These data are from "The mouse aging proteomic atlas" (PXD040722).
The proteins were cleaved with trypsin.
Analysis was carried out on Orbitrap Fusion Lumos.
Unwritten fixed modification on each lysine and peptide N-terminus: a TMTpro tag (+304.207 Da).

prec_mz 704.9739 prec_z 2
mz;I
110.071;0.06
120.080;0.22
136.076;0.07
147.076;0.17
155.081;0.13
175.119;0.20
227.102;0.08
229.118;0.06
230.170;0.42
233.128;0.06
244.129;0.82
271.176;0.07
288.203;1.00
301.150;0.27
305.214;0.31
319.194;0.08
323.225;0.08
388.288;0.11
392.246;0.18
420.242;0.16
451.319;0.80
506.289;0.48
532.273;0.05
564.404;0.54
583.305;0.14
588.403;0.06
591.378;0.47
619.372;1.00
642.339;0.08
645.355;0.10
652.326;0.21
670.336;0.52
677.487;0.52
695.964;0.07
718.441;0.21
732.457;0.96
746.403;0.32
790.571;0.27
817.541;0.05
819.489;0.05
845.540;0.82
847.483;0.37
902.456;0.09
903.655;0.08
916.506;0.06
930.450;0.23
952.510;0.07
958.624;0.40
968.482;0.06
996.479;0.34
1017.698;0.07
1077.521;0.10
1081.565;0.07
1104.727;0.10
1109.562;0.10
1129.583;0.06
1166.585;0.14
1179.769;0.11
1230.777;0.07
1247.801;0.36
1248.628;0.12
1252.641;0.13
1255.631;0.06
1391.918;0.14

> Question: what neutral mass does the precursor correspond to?
1407.933 Da, calculated as (m/z − 1.00728) × 2.

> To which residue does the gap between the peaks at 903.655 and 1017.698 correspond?
Peak-to-peak difference 114.043; matches asparagine (N), residue mass 114.043.

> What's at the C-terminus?
It is lysine (K).

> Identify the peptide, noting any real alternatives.
SNLLLLK (prob. 0.90) or SNILILK (prob. 0.05)
The sequence fits with Ile and with Leu.

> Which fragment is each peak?
whole tag	305.214
b1	392.246
y1	451.319
b2	506.289
y2	564.404
a3	591.378
b3	619.372
y3	677.487
precursor-18(2+)	695.964
b4	732.457
y4	790.571
a5	817.541
b5	845.540
y5	903.655
b6	958.624
y6	1017.698

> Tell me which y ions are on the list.
y1, y2, y3, y4, y5 and y6.

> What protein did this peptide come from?
Quinone oxidoreductase-like protein 2 (Cryzl2, Q3UNZ8), residues 274 to 280 (shared; other genes: 2).

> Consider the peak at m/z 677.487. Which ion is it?
m/z 677.487 is labelled y3, which refers to the last 3 residues (LLK), charge 1+.

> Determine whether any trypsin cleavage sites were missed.
No, none.